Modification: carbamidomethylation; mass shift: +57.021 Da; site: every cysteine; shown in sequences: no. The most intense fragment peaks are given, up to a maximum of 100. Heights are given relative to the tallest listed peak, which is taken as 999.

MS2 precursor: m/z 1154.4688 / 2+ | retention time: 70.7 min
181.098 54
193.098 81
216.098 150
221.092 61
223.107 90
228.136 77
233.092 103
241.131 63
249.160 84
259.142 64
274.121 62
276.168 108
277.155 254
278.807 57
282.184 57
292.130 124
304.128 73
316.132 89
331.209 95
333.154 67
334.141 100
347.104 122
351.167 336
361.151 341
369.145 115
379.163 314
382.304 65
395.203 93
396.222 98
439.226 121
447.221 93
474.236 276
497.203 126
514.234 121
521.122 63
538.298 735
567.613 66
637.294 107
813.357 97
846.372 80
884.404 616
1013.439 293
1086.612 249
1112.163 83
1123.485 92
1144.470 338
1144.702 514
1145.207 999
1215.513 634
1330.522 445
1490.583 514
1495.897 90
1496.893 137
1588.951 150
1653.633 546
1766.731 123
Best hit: YSAGYLYCDAMEACDVYTR
Confidence: 99%
Could also be: -
PTMs: only the fixed ones
Elemental formula: C99H142N24O34S3
Matched intensity: 62%
Bonds covered: 13 of 18
Precursor neutral mass: 2306.923 Da
Termini: one end was not made by the enzyme
Order not fixed by the main ion series: Y1-G4, C14-D15, T18-R19
Peak assignments: 193.098 [internal GY-CO]; 216.098 [internal SAG]; 221.092 [internal GY]; 223.107 [a(2)+]; 233.092 [b(2)-H2O+]; 249.160 [internal YL-CO]; 259.142 [y(2)-NH3+]; 276.168 [y(2)+]; 277.155 [internal YL]; 292.130 [internal AGY]; 304.128 [b(3)-H2O+]; 347.104 [internal CDA]; 351.167 [a(4)+]; 361.151 [b(4)-H2O+]; 379.163 [b(4)+]; 439.226 [y(3)+]; 538.298 [y(4)+]; 637.294 [b(6)-H2O+]; 813.357 [y(6)+]; 884.404 [y(7)+]; 1013.439 [y(8)+]; 1144.470 [y(9)+]; 1215.513 [y(10)+]; 1330.522 [y(11)+]; 1490.583 [y(12)+]; 1653.633 [y(13)+]; 1766.731 [y(14)+]

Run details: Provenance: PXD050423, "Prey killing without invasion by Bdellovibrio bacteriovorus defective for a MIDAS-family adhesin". Sample details: organism: Escherichia coli prey with Bdellovibrio bacteriovorus predator; strain: B. bacteriovorus HD100 Δbd0875 on E. coli S17-1; material: empty bdelloplasts enriched by Percoll gradient; genotype: predator deletion of bd0875 (MIDAS adhesin). Digested with trypsin. Note that the data were acquired on Q Exactive with HCD fragmentation.